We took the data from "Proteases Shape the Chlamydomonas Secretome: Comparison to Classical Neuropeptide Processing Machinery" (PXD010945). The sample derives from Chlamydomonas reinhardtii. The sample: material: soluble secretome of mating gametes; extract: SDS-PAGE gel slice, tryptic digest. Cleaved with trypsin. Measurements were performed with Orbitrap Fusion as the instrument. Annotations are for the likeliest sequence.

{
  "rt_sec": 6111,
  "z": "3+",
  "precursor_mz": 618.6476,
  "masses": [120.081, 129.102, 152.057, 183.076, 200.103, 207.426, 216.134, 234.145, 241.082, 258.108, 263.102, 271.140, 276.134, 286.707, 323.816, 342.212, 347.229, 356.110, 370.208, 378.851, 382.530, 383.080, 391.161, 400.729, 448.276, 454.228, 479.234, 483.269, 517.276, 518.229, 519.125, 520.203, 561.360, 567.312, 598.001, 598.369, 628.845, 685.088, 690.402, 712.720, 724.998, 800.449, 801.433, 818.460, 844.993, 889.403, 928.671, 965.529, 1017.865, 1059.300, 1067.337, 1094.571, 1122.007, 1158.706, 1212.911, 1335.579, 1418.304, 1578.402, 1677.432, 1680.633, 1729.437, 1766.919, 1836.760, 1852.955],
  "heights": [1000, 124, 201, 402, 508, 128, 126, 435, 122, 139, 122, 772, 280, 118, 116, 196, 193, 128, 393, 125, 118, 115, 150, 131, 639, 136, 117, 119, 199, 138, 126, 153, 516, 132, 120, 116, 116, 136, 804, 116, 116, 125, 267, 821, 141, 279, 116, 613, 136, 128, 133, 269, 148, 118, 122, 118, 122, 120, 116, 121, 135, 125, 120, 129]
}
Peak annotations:
m/z 234.145: y2+
m/z 347.229: y3+
m/z 448.276: y4+
m/z 561.360: y5+
m/z 690.402: y6+
m/z 818.460: y7+
m/z 965.529: y8+
m/z 483.269: y8++
m/z 1094.571: y9+
m/z 200.103: b2+
m/z 271.140: b3+
m/z 370.208: b4+
m/z 517.276: b5+
m/z 889.403: b8+
m/z 129.102: y1-H2O+
m/z 216.134: y2-H2O+
m/z 800.449: y7-H2O+
m/z 801.433: y7-NH3+
m/z 400.729: y7-H2O++
m/z 183.076: b2-NH3+
m/z 342.212: a4+
m/z 258.108: QE internal
m/z 263.102: FD internal
m/z 276.134: FQ internal
m/z 391.161: FDQ internal
m/z 520.203: FDQE internal
m/z 120.081: immonium F
Candidate peptides: {"AQAVFDQEFQEITLSK": 0.99}
Modified residues: none
Calculated monoisotopic mass: 1852.9207 Da
Matched intensity: 68%
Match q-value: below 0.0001
Protein's organism: Chlamydomonas reinhardtii
Observed mass: 1852.921 Da